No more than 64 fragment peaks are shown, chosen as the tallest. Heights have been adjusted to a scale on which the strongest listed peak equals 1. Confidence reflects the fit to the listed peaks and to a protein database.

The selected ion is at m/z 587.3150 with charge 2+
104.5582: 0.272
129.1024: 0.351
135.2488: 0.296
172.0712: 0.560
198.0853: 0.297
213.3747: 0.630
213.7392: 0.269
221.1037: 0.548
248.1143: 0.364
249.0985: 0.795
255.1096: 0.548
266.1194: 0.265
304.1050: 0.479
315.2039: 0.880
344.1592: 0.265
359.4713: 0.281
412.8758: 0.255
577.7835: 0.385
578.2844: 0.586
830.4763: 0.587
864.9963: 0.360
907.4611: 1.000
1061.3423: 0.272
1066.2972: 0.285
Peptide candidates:
#1 GNTATNATKPAK | probable, 90%
Mods: none; Error: +0.4 ppm; Protein match: Elongation factor P (efp, A0A223VAE0)
Assignments:
104.5582: 0.272 = ?
129.1024: 0.351 = y1-H2O
135.2488: 0.296 = ?
172.0712: 0.560 = b2
198.0853: 0.297 = ?
213.3747: 0.630 = ?
213.7392: 0.269 = ?
221.1037: 0.548 = ?
248.1143: 0.364 = ?
249.0985: 0.795 = ?
255.1096: 0.548 = b3-H2O
266.1194: 0.265 = ?
304.1050: 0.479 = ?
315.2039: 0.880 = y3
344.1592: 0.265 = b4
359.4713: 0.281 = ?
412.8758: 0.255 = ?
577.7835: 0.385 = ?
578.2844: 0.586 = ?
830.4763: 0.587 = y8
864.9963: 0.360 = ?
907.4611: 1.000 = ?
1061.3423: 0.272 = ?
1066.2972: 0.285 = ?

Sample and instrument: The sample was prepared from Maribacter sp. MAR_2009_72. Conditions of this sample: strain: MAR_2009_72 (DSM 29384); material: cells; medium: HaHa_100V with 0.3 g/L casamino acids; treatment: galactose; dose: 2 g/L; time: harvest at OD600 0.25. Digestion: trypsin. The fragmentation method was HCD, and the measurements were made on Q Exactive HF.